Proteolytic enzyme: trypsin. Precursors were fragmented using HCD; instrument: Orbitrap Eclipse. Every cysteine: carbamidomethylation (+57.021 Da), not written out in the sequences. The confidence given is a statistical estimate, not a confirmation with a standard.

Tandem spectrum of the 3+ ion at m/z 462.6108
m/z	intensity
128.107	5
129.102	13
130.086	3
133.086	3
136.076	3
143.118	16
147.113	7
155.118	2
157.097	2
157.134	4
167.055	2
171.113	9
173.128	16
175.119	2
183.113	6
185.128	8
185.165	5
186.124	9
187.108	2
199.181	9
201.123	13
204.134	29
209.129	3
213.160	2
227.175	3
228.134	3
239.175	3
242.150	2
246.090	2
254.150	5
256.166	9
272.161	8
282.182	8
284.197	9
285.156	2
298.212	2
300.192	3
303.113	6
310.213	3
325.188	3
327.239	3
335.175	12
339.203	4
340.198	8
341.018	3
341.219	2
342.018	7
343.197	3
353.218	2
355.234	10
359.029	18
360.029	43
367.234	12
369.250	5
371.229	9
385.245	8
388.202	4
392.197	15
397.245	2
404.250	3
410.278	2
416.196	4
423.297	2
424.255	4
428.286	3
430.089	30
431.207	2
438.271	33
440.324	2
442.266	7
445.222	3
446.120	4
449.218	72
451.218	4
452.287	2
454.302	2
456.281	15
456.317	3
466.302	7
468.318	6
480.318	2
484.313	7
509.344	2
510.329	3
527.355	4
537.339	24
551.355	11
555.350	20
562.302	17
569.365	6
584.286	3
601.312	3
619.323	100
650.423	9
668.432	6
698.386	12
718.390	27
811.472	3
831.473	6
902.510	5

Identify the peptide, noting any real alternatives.
VTVALALVGIGGMGK
Reliability: 0.99
Other contenders: none in contention

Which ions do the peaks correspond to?
147.11 y_1, 204.13 y_2, 335.18 y_3, 392.20 y_4, 449.22 y_5, 562.30 y_6, 619.32 y_7, 718.39 y_8, 831.47 y_9, 902.51 y_10, 201.12 b_2, 300.19 b_3, 371.23 b_4, 484.31 b_5, 555.35 b_6, 668.43 b_7, 129.10 y_1-18, 130.09 y_1-17, 186.12 y_2-18, 187.11 y_2-17, 183.11 b_2-18, 282.18 b_3-18, 353.22 b_4-18, 466.30 b_5-18, 537.34 b_6-18, 650.42 b_7-18, 173.13 a_2, 456.32 a_5, 527.36 a_6, 143.12 int. VA-28, 157.10 int. VG, 157.13 int. AL-28, 171.11 int. VA, 185.13 int. AL, 185.17 int. LV-28, 213.16 int. LV, 228.13 int. GIG, 246.09 int. GGM, 254.15 int. TVA-18, 256.17 int. ALA, 272.16 int. TVA, 284.20 int. VAL, 285.16 int. GIGG, 298.21 int. LAL, 303.11 int. GGMG, 341.22 int. ALVG, 355.23 int. VALA, 369.25 int. ALAL, 385.25 int. TVAL

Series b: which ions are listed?
b2, b3, b4, b5, b6 and b7.